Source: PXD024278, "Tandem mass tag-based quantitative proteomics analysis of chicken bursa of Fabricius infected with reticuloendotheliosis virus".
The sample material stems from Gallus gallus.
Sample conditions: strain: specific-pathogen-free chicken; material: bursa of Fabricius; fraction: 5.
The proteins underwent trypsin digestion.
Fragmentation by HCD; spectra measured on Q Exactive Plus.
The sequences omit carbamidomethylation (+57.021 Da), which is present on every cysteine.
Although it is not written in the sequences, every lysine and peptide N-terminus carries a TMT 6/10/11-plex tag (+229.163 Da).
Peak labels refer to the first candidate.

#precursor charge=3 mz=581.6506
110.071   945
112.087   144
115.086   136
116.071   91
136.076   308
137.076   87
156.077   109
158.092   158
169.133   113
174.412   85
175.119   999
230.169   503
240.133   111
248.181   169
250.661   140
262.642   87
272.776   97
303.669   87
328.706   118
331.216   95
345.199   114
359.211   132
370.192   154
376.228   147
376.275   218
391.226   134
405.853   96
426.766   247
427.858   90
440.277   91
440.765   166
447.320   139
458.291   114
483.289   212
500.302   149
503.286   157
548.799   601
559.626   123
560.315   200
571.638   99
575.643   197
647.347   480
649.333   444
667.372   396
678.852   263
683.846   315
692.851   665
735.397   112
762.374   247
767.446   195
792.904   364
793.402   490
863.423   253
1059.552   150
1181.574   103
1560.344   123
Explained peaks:
175.119 → y1 +R
503.286 → y5
560.315 → y6 +G
647.347 → y7 +S
762.374 → y8 +N[Deamidated]
863.423 → y9 +T
1059.552 → y11 +PV
250.661 → b2^2+ +NR
391.226 → b5^2+ +PSP
440.765 → b6^2+ +V
548.799 → b8^2+ +TN[Deamidated]
649.333 → b11^2+ +SGG
692.851 → b12^2+ +S
158.092 → y1-NH3
483.289 → b2-NH3
667.372 → b4-NH3
683.846 → b12-H2O^2+
575.643 → precursor-H2O^3+
112.087 → imm R-NH3
230.169 → intact tag
First choice: NRPSPVTN[Deamidated]SGGSIAR (confidence 99%)
Molecular formula: C69[13C]4H124N23[15N]O25
Calculated mass: 1741.9274 Da
Precursor error: +1.5 ppm
Intensity explained: 51%
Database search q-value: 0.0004
From protein: Nuclear receptor corepressor 2 (NCOR2, A0A8V1A155)
Taxon: Gallus gallus
Order not shown by the fragments: N1-R2, P3-S4, I13-A14